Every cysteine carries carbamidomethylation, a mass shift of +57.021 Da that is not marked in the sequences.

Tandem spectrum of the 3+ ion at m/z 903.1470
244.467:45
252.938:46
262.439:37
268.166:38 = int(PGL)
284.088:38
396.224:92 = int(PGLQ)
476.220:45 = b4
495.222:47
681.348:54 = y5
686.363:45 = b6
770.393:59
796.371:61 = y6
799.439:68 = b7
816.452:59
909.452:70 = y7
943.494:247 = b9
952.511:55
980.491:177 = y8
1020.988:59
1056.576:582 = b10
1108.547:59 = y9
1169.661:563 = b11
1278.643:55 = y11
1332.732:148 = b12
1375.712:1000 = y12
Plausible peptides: {"(-17.03)-QVQHPLLSGLLYPGLQALDEEYLK": "firm"}
Explained intensity: 88%; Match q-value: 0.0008; From protein: Tyrosine--tRNA ligase (NEMVEDRAFT_v1g217910, A7SV20); Organism: Nematostella vectensis

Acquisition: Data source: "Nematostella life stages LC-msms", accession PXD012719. This one is from Nematostella vectensis. The study compares proteomes, especially toxin abundances, across life stages of the sea anemone Nematostella vectensis. Unfertilized eggs (4 replicates) were re-run separately from other stages to avoid carry-over of abundant adult toxins, and one adult female sample was re-run for comparability with the earlier dataset. The digesting enzyme was trypsin. Analysis was carried out on Q Exactive. Fragment peaks have been charge-reduced to 1+ wherever their charge could be determined.